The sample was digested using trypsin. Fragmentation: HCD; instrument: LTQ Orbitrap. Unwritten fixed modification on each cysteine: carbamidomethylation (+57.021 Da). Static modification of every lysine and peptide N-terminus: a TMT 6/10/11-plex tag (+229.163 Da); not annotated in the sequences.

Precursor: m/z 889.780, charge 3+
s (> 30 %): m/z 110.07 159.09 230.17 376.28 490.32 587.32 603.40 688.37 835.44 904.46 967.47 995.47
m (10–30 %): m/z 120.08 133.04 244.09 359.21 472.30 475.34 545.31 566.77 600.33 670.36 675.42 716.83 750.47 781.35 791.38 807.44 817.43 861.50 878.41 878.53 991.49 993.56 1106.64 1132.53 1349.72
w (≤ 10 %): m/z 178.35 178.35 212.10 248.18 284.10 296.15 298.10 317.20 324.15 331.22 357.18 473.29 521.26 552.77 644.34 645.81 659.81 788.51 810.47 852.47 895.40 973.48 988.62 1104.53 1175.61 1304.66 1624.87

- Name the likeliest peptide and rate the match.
  ELDTFCHWNELDQFINK
P(correct): 0.99
Other contenders: none close

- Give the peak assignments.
  immonium H (110.07); immonium F (120.08); immonium C(cam) (133.04); immonium W (159.09); whole tag (230.17); int NE (244.09); int HW-CO (296.15); int CH (298.10); int HW (324.15); a1 (331.22); int NEL (357.18); b1 (359.21); y1 (376.28); b2 (472.30); y2-NH3 (473.29); y2 (490.32); y7-NH3^2+ (545.31); b7^2+ (566.77); b3 (587.32); y3 (603.40); b8^2+ (659.81); b4-H2O (670.36); b4 (688.37); b9^2+ (716.83); y4 (750.47); b10^2+ (781.35); a5 (807.44); b5-H2O (817.43); b5 (835.44); y5-NH3 (861.50); y5 (878.53); b12^2+ (895.40); a6 (967.47); y6 (993.56); b6 (995.47); a7 (1104.53); y7 (1106.64); b7 (1132.53); y9 (1349.72)
Probable co-eluting peptide: SLDMDSIIAEVK [z=2] - y2 (475.34); y4 (675.42); y5 (788.51); b5 (791.38); b6 (878.41); y7 (988.62); b7 (991.49); b9 (1175.61); b10 (1304.66)